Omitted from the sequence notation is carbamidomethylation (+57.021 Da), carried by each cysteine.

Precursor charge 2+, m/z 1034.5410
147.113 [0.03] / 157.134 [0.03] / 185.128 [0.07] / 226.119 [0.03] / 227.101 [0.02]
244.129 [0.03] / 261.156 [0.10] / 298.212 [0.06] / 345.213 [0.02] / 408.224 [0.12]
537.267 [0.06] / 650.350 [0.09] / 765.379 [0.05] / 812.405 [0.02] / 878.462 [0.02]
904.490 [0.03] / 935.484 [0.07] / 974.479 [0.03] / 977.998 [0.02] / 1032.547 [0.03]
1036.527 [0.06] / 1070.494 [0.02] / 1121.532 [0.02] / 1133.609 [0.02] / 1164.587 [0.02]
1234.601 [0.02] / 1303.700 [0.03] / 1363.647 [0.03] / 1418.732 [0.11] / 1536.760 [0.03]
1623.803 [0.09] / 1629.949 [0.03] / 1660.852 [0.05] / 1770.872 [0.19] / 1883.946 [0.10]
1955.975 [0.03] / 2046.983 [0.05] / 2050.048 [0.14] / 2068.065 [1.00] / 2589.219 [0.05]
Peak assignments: 147.113 [y(1)] | 261.156 [y(2)] | 408.224 [y(3)] | 537.267 [y(4)] | 650.350 [y(5)] | 765.379 [y(6)] | 878.462 [y(7)] | 935.484 [y(8)] | 1036.527 [y(9)] | 1164.587 [y(10)] | 1536.760 [y(13)] | 1623.803 [y(14)] | 812.405 [y(14)++] | 1770.872 [y(15)] | 1883.946 [y(16)] | 977.998 [y(17)++] | 185.128 [b(2)] | 298.212 [b(3)] | 904.490 [b(8)] | 1032.547 [b(9)] | 1133.609 [b(10)] | 1303.700 [b(12)] | 1418.732 [b(13)] | 1660.852 [b(15)] | 244.129 [y(2)-NH3] | 157.134 [a(2)] | 2068.065 [parent] | 226.119 [internal D(-h2o)K]
Possible identities:
  LAIFSD(-h2o)KFQTGLDLEFNK	80%
  LAIFS(-h2o)DKFQTGLDLEFNK	5%
These differ only in where the modification sits.
Protein: Vitellogenin (NEMVEDRAFT_v1g205229, A7S177)

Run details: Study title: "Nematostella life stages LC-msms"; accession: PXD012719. This one is from Nematostella vectensis. Protease for the digest: trypsin. The measurements were made on Q Exactive. Where isotope peaks gave a fragment's charge, it was converted to its singly charged m/z.